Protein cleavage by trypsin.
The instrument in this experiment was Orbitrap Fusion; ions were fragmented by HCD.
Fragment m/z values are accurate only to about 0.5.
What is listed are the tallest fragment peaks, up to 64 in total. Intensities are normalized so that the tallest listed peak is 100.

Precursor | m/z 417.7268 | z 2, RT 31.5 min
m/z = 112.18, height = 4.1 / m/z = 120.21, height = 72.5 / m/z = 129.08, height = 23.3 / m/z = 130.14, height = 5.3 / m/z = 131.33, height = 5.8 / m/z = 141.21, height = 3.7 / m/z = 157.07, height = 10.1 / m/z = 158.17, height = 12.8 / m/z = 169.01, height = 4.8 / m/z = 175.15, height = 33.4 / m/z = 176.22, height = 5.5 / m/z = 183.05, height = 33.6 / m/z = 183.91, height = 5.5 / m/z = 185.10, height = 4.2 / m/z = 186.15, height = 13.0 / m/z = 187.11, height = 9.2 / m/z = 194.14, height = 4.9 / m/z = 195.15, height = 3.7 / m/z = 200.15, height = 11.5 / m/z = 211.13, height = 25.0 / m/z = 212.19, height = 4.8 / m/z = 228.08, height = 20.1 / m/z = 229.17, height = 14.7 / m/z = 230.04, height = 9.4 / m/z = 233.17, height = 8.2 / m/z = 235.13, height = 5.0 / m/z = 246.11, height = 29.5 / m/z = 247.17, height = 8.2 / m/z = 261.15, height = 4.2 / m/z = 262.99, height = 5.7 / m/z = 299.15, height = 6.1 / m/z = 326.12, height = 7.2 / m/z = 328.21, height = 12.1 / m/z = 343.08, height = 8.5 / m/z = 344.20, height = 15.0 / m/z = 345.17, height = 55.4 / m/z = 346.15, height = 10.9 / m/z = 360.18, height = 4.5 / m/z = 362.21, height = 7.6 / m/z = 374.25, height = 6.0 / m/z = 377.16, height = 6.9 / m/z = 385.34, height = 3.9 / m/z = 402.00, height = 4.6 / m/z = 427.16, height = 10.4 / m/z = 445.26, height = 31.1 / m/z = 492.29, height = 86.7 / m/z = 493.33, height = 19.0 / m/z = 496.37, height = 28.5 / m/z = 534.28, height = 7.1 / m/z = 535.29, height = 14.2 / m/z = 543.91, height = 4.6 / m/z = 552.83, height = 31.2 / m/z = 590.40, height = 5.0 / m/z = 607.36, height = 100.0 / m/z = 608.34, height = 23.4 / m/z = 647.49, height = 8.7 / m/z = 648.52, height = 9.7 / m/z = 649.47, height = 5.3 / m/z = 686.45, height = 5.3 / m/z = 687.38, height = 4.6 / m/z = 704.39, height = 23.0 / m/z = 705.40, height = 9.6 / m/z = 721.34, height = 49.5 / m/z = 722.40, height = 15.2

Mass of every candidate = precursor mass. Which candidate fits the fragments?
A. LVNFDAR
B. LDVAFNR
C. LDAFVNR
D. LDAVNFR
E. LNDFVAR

Best fit: E

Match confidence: very strong, 99%
Explained peaks: immonium F 120.21; y1-H2O 157.07; y1 175.15; a2 200.15; b2-NH3 211.13; b2 228.08; y2 246.11; b3-NH3 326.12; y3-NH3 328.21; b3 343.08; y3 345.17; y4 492.29; y4 isotope 493.33; y5 607.36; y5 isotope 608.34; y6 721.34; y6 isotope 722.40